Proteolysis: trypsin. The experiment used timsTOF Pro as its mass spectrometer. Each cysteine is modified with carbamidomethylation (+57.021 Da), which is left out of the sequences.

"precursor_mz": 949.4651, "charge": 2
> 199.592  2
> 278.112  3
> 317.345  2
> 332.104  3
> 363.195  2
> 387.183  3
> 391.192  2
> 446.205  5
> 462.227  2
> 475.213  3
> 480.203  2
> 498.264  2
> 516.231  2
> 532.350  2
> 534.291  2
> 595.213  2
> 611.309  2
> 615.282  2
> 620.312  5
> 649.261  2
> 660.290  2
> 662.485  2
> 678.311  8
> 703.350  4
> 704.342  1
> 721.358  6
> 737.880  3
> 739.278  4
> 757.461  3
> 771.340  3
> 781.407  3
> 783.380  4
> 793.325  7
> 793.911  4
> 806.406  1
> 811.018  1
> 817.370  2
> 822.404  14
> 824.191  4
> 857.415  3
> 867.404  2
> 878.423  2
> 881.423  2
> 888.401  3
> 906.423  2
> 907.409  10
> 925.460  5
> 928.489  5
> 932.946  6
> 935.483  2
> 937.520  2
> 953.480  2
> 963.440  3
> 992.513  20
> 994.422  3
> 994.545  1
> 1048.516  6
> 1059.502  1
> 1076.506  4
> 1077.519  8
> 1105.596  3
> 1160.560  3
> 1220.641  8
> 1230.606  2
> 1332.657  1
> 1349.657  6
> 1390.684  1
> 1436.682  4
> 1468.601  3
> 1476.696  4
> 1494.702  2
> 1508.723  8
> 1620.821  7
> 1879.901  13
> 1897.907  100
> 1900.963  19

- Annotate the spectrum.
  620.312,y6
721.358,y7 +T
822.404,y8 +T
935.483,y9 +I
992.513,y10 +G
1105.596,y11 +L
1220.641,y12 +D
1349.657,y13 +E
1620.821,y16 +IAS
278.112,b2 +NY
391.192,b3 +I
462.227,b4 +A
678.311,b6 +SE
793.325,b7 +D
906.423,b8 +L
963.440,b9 +G
1076.506,b10 +I
1436.682,b14
703.350,y7-H2O
704.342,y7-NH3
1332.657,y13-NH3
660.290,b6-H2O
888.401,b8-H2O
1059.502,b10-NH3
1160.560,b11-NH3
1476.696,b15-NH3
363.195,a3
878.423,a8
1048.516,a10
1897.907,precursor
332.104,internal-SED

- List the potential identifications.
  NYIASEDLGITTSAGMVR (0.99)

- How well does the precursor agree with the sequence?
  The deviation from the calculated m/z of 949.4698 is -5.0 ppm.

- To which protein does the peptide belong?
  Het-C-domain-containing protein (PDIGIT_LOCUS12639, A0A9W4UNZ0), residues 175 to 192.

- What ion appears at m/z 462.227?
  The ion b4 gives the peak at m/z 462.227; it corresponds to the first 4 residues (NYIA), charge 1+.